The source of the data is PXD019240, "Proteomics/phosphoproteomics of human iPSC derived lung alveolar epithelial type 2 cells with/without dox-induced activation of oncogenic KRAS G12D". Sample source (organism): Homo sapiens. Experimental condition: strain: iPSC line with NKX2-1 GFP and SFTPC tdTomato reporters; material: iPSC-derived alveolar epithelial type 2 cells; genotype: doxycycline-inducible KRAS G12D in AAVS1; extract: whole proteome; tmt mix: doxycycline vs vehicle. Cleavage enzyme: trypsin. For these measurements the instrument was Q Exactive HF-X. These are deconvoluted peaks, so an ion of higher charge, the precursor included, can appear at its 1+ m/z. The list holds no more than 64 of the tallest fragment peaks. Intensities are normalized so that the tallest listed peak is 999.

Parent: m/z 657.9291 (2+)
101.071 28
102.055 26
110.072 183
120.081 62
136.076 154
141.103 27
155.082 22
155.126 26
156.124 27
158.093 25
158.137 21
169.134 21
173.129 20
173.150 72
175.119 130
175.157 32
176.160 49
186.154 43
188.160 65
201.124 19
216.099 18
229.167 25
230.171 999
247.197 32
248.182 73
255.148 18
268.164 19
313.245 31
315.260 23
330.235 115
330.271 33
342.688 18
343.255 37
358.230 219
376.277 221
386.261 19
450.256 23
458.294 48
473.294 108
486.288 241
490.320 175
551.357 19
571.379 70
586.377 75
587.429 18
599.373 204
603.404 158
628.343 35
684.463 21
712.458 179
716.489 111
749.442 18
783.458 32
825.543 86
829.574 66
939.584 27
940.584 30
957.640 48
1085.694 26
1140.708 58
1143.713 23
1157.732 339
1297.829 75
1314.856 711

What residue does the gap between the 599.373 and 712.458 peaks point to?
Observed difference: 113.085. Matching residue: leucine or isoleucine (L/I). Residue mass: 113.084.

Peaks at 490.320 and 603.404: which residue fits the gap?
Spacing 113.084 -> leucine or isoleucine (L/I), residue mass 113.084.

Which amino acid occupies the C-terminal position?
The residue is lysine (K).

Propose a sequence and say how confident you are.
(+229.16)-QQLLLNK(+229.16) (high)

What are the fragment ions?
230.17 -> intact tag; 1314.86 -> p; 486.29 -> b2; 376.28 -> y1; 358.23 -> b1; 599.37 -> b3; 712.46 -> b4; 490.32 -> y2; 603.40 -> y3; 330.24 -> a1; 716.49 -> y4; 473.29 -> y2-NH3; 825.54 -> b5; 586.38 -> y3-NH3; 571.38 -> a3; 829.57 -> y5; 957.64 -> y6; 458.29 -> a2; 940.58 -> b6+i; 101.07 -> imm(Q); 939.58 -> b6; 684.46 -> a4

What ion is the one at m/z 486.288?
At m/z 486.288 the ion is b2, which denotes the first 2 residues (QQ), charge 1+.

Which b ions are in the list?
b1, b2, b3, b4, b5 and b6.

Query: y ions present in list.
y1, y2, y3, y4, y5 and y6.

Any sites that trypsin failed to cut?
No missed cleavages.